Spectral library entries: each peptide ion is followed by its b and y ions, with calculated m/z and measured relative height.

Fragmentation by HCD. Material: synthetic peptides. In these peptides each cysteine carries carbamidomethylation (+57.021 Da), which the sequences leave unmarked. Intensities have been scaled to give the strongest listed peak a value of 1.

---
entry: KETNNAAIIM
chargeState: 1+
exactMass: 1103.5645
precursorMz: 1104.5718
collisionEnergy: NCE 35
mass_to_charge: [258.1448, 263.1424, 359.1925, 473.2354, 587.2784, 658.3155, 729.3526, 842.4366, 955.5208]
relInt: [0.20, 0.04, 0.15, 0.13, 0.26, 0.48, 1.00, 0.99, 0.38]
ion: ["b2", "y2", "b3", "b4", "b5", "b6", "b7", "b8", "b9"]

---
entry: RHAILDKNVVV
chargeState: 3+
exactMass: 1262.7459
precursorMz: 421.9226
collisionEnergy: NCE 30
mass_to_charge: [118.0863, 147.5873, 183.1059, 217.1547, 239.6479, 294.1673, 296.1899, 353.7034, 365.2044, 417.7509, 430.2660, 474.7723, 478.2885, 524.3065, 554.3297, 558.3610, 573.8408, 591.3726, 673.3879, 706.3995, 786.4720, 834.4944, 948.5374]
relInt: [0.52, 0.07, 0.18, 0.13, 0.26, 0.40, 0.07, 0.10, 1.00, 0.30, 0.04, 0.76, 0.72, 0.66, 0.19, 0.03, 0.12, 0.23, 0.06, 0.36, 0.06, 0.20, 0.03]
ion: ["y1", "b2 2+", "b3 2+", "y2", "b4 2+", "b2", "b5 2+", "b6 2+", "b3", "b7 2+", "y4", "b8 2+", "b4", "b9 2+", "y10 2+", "y5", "b10 2+", "b5", "y6", "b6", "y7", "b7", "b8"]

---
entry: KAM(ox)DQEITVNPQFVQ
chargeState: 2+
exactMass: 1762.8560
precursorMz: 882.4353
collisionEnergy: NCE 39
mass_to_charge: [147.0764, 200.1394, 246.1448, 347.1747, 393.2133, 462.2017, 467.2209, 590.2603, 618.3246, 622.3030, 719.3029, 832.3869, 933.4346, 1032.5031, 1146.5459]
relInt: [1.00, 0.03, 0.34, 0.09, 0.04, 0.17, 0.18, 0.08, 0.12, 0.08, 0.36, 0.35, 0.27, 0.21, 0.32]
ion: ["y1", "b2", "y2", "b3", "y3", "b4", "b8 2+", "b5", "y5", "b11 2+", "b6", "b7", "b8", "b9", "b10"]

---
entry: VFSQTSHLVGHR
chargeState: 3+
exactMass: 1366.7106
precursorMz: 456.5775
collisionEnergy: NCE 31
mass_to_charge: [175.1190, 247.1441, 312.1779, 359.7090, 369.1993, 403.2250, 453.7488, 468.2677, 517.7781, 561.2941, 581.3518, 634.8284, 718.4107, 805.4427, 900.4574, 906.4904]
relInt: [0.16, 0.09, 0.06, 0.07, 0.18, 0.08, 0.13, 0.22, 0.09, 1.00, 0.19, 0.50, 0.12, 0.15, 0.01, 0.19]
ion: ["y1", "b2", "y2", "y6 2+", "y3", "y7 2+", "y8 2+", "y4", "y9 2+", "y10 2+", "y5", "y11 2+", "y6", "y7", "b8", "y8"]

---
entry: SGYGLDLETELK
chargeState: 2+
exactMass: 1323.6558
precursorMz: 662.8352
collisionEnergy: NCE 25
mass_to_charge: [145.0608, 147.1128, 260.1969, 308.1241, 365.1456, 389.2395, 478.2296, 480.7661, 490.2871, 509.2768, 590.8084, 593.2566, 619.3297, 706.3406, 732.4138, 835.3832, 847.4407, 936.4309, 960.5248, 1017.5463, 1065.4735, 1178.5576, 1180.6096, 1237.6311]
relInt: [0.09, 0.13, 0.18, 0.37, 0.40, 0.08, 0.28, 0.03, 0.22, 0.02, 0.69, 0.11, 0.32, 0.04, 0.30, 0.03, 0.95, 0.01, 0.30, 1.00, 0.02, 0.02, 0.07, 0.01]
ion: ["b2", "y1", "y2", "b3", "b4", "y3", "b5", "y8 2+", "y4", "y9 2+", "y10 2+", "b6", "y5", "b7", "y6", "b8", "y7", "b9", "y8", "y9", "b10", "b11", "y10", "y11"]

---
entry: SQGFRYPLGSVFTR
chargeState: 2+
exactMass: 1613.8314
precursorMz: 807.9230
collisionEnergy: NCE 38
mass_to_charge: [175.1190, 216.0979, 273.1194, 276.1666, 420.1878, 423.2350, 438.7505, 503.7589, 522.3035, 547.2749, 576.2889, 598.3328, 609.3355, 666.3569, 700.3777, 739.3522, 764.4070, 779.4410, 876.4938, 949.4890, 1006.5105, 1039.5571, 1093.5425, 1192.6110, 1339.6793]
relInt: [0.53, 0.35, 0.25, 0.10, 0.03, 0.08, 0.03, 0.02, 0.06, 0.05, 0.27, 0.03, 0.04, 0.19, 0.05, 0.10, 0.04, 0.10, 1.00, 0.08, 0.09, 0.45, 0.23, 0.15, 0.08]
ion: ["y1", "b2", "b3", "y2", "b4", "y3", "y8 2+", "b9 2+", "y4", "b10 2+", "b5", "y10 2+", "y5", "y6", "y12 2+", "b6", "y13 2+", "y7", "y8", "b8", "b9", "y9", "b10", "b11", "b12"]

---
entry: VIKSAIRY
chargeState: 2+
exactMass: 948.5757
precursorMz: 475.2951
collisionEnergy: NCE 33
mass_to_charge: [182.0812, 213.1598, 338.1823, 369.2189, 384.7581, 425.7609, 451.2664, 522.3035, 609.3355, 737.4304, 850.5145]
relInt: [0.08, 0.08, 0.02, 0.31, 0.01, 0.09, 0.03, 0.13, 0.90, 1.00, 0.09]
ion: ["y1", "b2", "y2", "y6 2+", "b7 2+", "y7 2+", "y3", "y4", "y5", "y6", "y7"]

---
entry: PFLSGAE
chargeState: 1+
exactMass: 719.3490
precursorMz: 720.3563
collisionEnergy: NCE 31
mass_to_charge: [148.0604, 219.0975, 245.1284, 276.1190, 358.2125, 363.1510, 445.2445, 476.2351, 502.2660, 573.3031]
relInt: [0.08, 0.06, 1.00, 0.05, 0.35, 0.11, 0.15, 0.14, 0.06, 0.11]
ion: ["y1", "y2", "b2", "y3", "b3", "y4", "b4", "y5", "b5", "b6"]

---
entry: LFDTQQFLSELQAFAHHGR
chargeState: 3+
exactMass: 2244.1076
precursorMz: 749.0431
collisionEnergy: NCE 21
mass_to_charge: [261.1598, 369.1993, 376.1867, 398.2041, 462.2334, 477.2344, 506.2582, 518.7754, 577.2953, 583.2967, 605.2930, 626.8127, 683.3547, 724.3638, 733.3515, 756.8890, 795.4009, 820.9182, 880.4199, 884.9475, 935.4714, 992.9849, 993.5040, 1066.5190]
relInt: [0.32, 0.02, 0.13, 0.01, 0.01, 0.07, 0.01, 0.02, 0.02, 0.02, 0.06, 0.07, 0.13, 0.02, 0.05, 0.22, 0.02, 0.26, 0.03, 0.16, 0.23, 1.00, 0.95, 0.10]
ion: ["b2", "y3", "b3", "y7 2+", "y8 2+", "b4", "y4", "y9 2+", "y5", "y10 2+", "b5", "y11 2+", "y12 2+", "y6", "b6", "y13 2+", "y7", "y14 2+", "b7", "y15 2+", "y16 2+", "y17 2+", "b8", "y18 2+"]

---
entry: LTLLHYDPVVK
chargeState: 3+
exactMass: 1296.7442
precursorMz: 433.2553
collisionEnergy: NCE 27
mass_to_charge: [147.1128, 215.1390, 221.6548, 246.1812, 328.2231, 345.2496, 428.7318, 429.2294, 442.3024, 477.2582, 485.7715, 542.3135, 557.3293, 592.8373, 720.3926, 856.4564, 857.4516, 970.5356, 1052.5775]
relInt: [0.27, 0.41, 0.01, 0.29, 0.03, 0.02, 0.02, 1.00, 0.79, 0.02, 0.45, 0.44, 0.08, 0.95, 0.27, 0.02, 0.20, 0.07, 0.01]
ion: ["y1", "b2", "y4 2+", "y2", "b3", "y3", "b7 2+", "y7 2+", "y4", "b8 2+", "y8 2+", "y9 2+", "y5", "y10 2+", "y6", "b7", "y7", "y8", "b9"]

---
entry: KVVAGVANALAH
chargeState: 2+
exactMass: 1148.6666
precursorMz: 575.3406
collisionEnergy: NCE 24
mass_to_charge: [156.0768, 227.1139, 228.1707, 327.2391, 340.1979, 398.2762, 405.7452, 411.2350, 412.2247, 455.2976, 461.7589, 462.2873, 497.8058, 511.2931, 525.2780, 554.3661, 596.3151, 625.4032, 695.3835, 752.4050, 810.4832, 823.4421, 922.5105, 994.6044, 1021.5789]
relInt: [1.00, 0.43, 0.38, 0.32, 0.08, 0.29, 0.04, 0.06, 0.02, 0.08, 0.05, 0.04, 0.02, 0.04, 0.12, 0.23, 0.37, 0.07, 0.08, 0.52, 0.08, 0.57, 0.89, 0.55, 0.27]
ion: ["y1", "y2", "b2", "b3", "y3", "b4", "b9 2+", "y4", "y9 2+", "b5", "y10 2+", "b10 2+", "b11 2+", "y11 2+", "y5", "b6", "y6", "b7", "y7", "y8", "b9", "y9", "y10", "b11", "y11"]